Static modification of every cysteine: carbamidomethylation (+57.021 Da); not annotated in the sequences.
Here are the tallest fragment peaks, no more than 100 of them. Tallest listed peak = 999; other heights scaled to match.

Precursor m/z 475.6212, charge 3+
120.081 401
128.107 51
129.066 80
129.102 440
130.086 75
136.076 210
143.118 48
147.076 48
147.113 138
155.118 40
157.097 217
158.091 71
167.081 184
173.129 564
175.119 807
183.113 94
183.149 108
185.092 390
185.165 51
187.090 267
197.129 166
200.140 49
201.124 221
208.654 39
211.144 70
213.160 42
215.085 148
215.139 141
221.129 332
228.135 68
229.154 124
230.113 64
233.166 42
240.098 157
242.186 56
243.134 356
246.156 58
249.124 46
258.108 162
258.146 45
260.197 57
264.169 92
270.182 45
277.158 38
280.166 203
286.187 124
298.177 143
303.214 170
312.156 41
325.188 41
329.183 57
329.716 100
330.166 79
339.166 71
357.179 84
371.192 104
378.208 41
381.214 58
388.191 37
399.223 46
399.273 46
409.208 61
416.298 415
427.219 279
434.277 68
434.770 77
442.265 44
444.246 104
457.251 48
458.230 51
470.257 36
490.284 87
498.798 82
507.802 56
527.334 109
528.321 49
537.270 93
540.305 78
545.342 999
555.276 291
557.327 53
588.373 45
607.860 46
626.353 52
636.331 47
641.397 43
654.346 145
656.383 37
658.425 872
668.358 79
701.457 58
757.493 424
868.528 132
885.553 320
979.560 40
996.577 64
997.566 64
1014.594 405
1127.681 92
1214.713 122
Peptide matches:
1. IPSIEQVIEIKR	near certain, 99%
Modifications: none
Formula: C64H113N17O19
Theoretical neutral mass: 1423.8399 Da
Error: +1.3 ppm
Intensity explained: 72%
Source protein: ATP-dependent RNA helicase, DEAD/DEAH box family (TDE_2109, Q73KV8)
Species: Treponema denticola
Neutral mass: 1423.842 Da
Residues the ladder does not order: none
Peak assignments:
157.097: int(PS-CO)
158.091: y1-NH3
167.081: int(PS-H2O)
173.129: int(SI-CO)
175.119: y1
183.113: int(SI-H2O)
183.149: a2
185.092: int(PS)
185.165: int(VI-CO)
200.140: y3-NH3^2+
201.124: int(SI)
208.654: y3^2+
211.144: b2
213.160: int(VI)
215.139: int(IE-CO)
228.135: int(QV)
230.113: int(EQ-CO)
240.098: int(EQ-H2O)
242.186: int(IK)
243.134: int(IE)
258.108: int(EQ)
264.169: y4-H2O^2+
270.182: a3
280.166: b3-H2O
286.187: y2-NH3
298.177: b3
303.214: y2
312.156: int(SIE-H2O)
329.716: y5^2+
330.166: int(SIE)
339.166: int(EQV-H2O)
357.179: int(EQV)
371.192: int(IEQ)
399.273: y3-NH3
416.298: y3
427.219: int(PSIE)
434.277: y7-H2O^2+
434.770: y7-NH3^2+
498.798: y8-H2O^2+
507.802: y8^2+
527.334: y4-H2O
540.305: b5
545.342: y4
555.276: int(PSIEQ)
607.860: y10^2+
641.397: y5-NH3
654.346: int(PSIEQV)
656.383: y11^2+
658.425: y5
668.358: b6
757.493: y6
868.528: y7-NH3
885.553: y7
996.577: y8-H2O
997.566: y8-NH3
1014.594: y8
1127.681: y9
1214.713: y10

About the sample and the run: The sample was sourced from Treponema denticola ATCC 35405. Sample conditions: strain: ATCC 35405. enzyme=trypsin. Acquisition: HCD on Q Exactive.